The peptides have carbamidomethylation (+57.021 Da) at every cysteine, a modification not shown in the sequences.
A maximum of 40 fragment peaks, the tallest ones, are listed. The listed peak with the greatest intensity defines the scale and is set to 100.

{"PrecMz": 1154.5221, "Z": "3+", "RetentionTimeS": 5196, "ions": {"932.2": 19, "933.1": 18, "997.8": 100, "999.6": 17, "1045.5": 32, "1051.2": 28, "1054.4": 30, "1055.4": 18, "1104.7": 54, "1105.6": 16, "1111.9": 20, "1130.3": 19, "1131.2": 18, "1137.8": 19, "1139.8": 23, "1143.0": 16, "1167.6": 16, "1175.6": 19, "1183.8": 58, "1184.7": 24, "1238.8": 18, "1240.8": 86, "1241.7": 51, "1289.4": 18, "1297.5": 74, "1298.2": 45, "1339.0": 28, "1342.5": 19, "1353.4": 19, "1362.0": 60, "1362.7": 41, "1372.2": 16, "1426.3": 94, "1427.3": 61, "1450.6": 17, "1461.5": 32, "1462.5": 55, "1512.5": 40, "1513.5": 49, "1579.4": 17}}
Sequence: FYQTAEELNASTLMNYCAEIIASHWDDLR (90%)
Modifications: only the fixed ones
Mass error: -7.5 ppm
Share of listed intensity explained: 50%
Bond coverage: 13 of 28
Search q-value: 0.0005
Annotation: 932.2 is y15²⁺; 997.8 is y16²⁺; 999.6 is y8; 1054.4 is b18²⁺ or y17²⁺; 1104.7 is y18²⁺; 1167.6 is b10; 1175.6 is b20²⁺; 1183.8 is y20²⁺; 1240.8 is y21²⁺; 1297.5 is y22²⁺; 1362.0 is y23²⁺; 1426.3 is y24²⁺; 1461.5 is y25²⁺; 1512.5 is y26²⁺

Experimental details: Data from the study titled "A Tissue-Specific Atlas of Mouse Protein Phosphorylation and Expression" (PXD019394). Derived from Mus musculus. Sample conditions: run type: fraction series; material: brain; extract: whole proteome, in-gel tryptic digest; fraction: 4. Protein digestion was performed with trypsin. Tandem mass spectra were obtained on LTQ Orbitrap by means of CID fragmentation. Fragment tolerance: 0.5 m/z.